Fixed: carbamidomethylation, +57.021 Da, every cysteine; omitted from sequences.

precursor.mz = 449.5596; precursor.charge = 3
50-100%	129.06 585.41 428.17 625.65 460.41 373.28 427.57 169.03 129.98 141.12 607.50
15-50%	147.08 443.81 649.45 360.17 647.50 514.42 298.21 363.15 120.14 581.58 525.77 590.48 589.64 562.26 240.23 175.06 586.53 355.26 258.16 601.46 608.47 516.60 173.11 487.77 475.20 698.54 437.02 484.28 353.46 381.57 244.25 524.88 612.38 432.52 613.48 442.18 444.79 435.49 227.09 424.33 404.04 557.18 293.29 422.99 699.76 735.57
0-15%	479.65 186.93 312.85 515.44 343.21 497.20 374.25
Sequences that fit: {"PAEGEQKFSPEK": "99%"}
PTMs: none; Elemental formula: C59H91N15O21; Precursor error: +4.1 ppm; Share of listed intensity explained: 34%; Backbone bonds with an ion: 10 of 11; Protein: Polyribonucleotide nucleotidyltransferase (pnp, A9W8P8); Position in protein: 282-293; Taxon: Methylorubrum extorquens; Neutral mass: 1345.657 Da; Peptide ends: one end was not made by the enzyme
Assignments: 120.14: F immonium | 141.12: a2 | 147.08: y1 | 169.03: b2 | 298.21: b3 | 355.26: b4 | 373.28: y3 | 374.25: y3 isotope | 432.52: y7²⁺ | 443.81: p-H2O³⁺ | 460.41: y4 | 484.28: b5 | 487.77: b9²⁺ or y8-H2O²⁺ | 497.20: y8²⁺ | 607.50: y5 | 608.47: y5 isotope | 612.38: b6 | 625.65: y11²⁺ | 735.57: y6

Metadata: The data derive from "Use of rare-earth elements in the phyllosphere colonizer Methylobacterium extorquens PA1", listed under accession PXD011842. Sample origin: Methylorubrum extorquens PA1. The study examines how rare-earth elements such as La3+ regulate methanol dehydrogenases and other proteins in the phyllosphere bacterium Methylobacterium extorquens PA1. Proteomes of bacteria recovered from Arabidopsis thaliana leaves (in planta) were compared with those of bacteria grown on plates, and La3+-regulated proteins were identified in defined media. The sample: strain: PA1; material: bacterial cells. The protease used was trypsin. Instrument = Orbitrap Fusion; fragmentation = HCD. The fragment scans are low resolution (about ±0.5 m/z).